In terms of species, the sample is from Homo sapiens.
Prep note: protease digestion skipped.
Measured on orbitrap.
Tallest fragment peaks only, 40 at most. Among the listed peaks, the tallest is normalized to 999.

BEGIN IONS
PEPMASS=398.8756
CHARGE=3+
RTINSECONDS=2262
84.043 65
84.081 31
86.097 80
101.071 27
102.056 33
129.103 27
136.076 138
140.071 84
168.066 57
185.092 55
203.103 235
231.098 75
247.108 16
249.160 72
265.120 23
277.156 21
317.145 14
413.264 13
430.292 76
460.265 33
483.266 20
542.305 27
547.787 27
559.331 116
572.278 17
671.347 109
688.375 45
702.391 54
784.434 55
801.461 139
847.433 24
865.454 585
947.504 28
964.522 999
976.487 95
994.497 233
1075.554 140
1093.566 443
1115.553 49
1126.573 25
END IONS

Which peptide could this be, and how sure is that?
TEYLEERRV, probability 99%

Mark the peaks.
964.522 y7, 1093.566 y8, 203.103 a2, 1075.554 y8-H2O, 801.461 y6, 136.076 immonium Y, 559.331 y4, 671.347 y5-NH3, 86.097 immonium L/I, 430.292 y3, 231.098 b2, 249.160 internal-YL-CO, 784.434 y6-NH3, 688.375 y5, 102.056 immonium E, 947.504 y7-NH3, 542.305 y4-NH3, 277.156 internal-YL, 413.264 y3-NH3

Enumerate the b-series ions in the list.
b2.